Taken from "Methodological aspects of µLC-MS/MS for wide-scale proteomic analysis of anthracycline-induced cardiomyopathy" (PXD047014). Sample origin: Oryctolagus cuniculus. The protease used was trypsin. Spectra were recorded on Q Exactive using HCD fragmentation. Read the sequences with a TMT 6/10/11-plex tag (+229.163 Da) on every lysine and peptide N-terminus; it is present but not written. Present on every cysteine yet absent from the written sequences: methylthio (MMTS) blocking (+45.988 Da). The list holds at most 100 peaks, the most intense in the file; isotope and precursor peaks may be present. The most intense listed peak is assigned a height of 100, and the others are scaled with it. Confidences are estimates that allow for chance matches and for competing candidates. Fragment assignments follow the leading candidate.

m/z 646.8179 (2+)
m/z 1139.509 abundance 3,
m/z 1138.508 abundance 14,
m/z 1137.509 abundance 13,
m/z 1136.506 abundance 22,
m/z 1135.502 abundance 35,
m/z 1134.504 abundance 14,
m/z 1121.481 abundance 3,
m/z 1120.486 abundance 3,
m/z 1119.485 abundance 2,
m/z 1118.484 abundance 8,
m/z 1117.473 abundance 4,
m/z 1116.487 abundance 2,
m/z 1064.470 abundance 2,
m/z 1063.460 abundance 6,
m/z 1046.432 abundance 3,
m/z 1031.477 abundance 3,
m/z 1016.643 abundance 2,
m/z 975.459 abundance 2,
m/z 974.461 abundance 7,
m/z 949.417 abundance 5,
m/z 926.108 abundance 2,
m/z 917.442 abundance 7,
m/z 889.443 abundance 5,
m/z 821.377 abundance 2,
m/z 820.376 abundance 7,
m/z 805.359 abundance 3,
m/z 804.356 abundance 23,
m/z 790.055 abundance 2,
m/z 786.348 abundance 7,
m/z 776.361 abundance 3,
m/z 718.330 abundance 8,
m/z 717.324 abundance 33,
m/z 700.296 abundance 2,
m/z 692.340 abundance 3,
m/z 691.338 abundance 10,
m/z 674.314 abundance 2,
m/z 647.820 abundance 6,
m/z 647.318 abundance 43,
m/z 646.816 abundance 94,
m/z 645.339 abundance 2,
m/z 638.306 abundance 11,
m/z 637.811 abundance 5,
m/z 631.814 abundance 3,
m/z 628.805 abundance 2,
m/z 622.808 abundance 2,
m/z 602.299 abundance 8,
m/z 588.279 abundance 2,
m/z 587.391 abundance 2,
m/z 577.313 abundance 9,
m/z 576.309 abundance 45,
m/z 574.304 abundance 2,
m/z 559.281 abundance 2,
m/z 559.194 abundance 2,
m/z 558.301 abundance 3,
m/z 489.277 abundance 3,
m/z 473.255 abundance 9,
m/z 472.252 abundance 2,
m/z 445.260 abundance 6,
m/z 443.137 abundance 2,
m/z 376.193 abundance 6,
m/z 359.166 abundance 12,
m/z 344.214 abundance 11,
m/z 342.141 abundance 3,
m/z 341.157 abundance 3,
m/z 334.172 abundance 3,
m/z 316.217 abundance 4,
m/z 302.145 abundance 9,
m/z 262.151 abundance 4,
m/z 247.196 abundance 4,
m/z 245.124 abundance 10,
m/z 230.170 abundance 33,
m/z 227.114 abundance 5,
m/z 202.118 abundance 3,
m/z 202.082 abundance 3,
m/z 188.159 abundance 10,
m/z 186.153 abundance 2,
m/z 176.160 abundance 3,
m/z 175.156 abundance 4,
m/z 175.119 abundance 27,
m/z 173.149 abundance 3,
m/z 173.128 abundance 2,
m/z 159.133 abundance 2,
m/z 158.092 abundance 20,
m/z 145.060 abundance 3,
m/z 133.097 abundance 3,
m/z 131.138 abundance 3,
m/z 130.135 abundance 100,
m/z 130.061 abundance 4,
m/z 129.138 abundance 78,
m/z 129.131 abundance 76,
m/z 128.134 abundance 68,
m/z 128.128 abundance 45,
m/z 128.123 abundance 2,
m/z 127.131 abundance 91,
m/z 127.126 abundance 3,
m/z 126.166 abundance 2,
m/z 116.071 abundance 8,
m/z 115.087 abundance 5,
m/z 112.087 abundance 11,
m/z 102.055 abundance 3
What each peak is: 175.119 y1 +R, 262.151 y2 +S, 376.193 y4 +GG, 489.277 y5 +L, 576.309 y6 +S, 691.338 y7 +D, 820.376 y8 +E, 949.417 y9 +E, 344.214 b1 +N, 473.255 b2 +E, 602.299 b3 +E, 717.324 b4 +D, 804.356 b5 +S, 917.442 b6 +L, 974.461 b7 +G, 1031.477 b8 +G, 158.092 y1-NH3, 245.124 y2-NH3, 302.145 y3-NH3, 359.166 y4-NH3, 472.252 y5-NH3, 558.301 y6-H2O, 559.281 y6-NH3, 674.314 y7-NH3, 700.296 b4-NH3, 786.348 b5-H2O, 316.217 a1, 445.260 a2, 574.304 a3, 776.361 a5, 889.443 a6, 637.811 parent-H2O 2+, 638.306 parent-NH3 2+, 646.816 parent 2+, 145.060 int. GS, 202.082 int. GGS, 102.055 Imm-E, 112.087 Imm-R-NH3, 230.170 whole tag, 127.126 reporter, 127.131 reporter, 128.123 reporter, 128.128 reporter, 128.134 reporter, 129.131 reporter, 129.138 reporter, 130.135 reporter, 131.138 reporter, 577.313 y6 iso1, 647.318 parent 2+ iso1, 647.820 parent 2+ iso2, 692.340 y7 iso1, 718.330 b4 iso1, 805.359 b5 iso1, 821.377 y8 iso1, 975.459 b7 iso1
Top hit: NEEDSLGGSR
Est. probability: 99%
Mods: only the fixed ones
Calculated mass: 1291.6207 Da
Intensity explained: 82%
Bonds covered: 9 of 9
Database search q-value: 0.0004
Taxon: Oryctolagus cuniculus
Precursor neutral mass: 1291.621 Da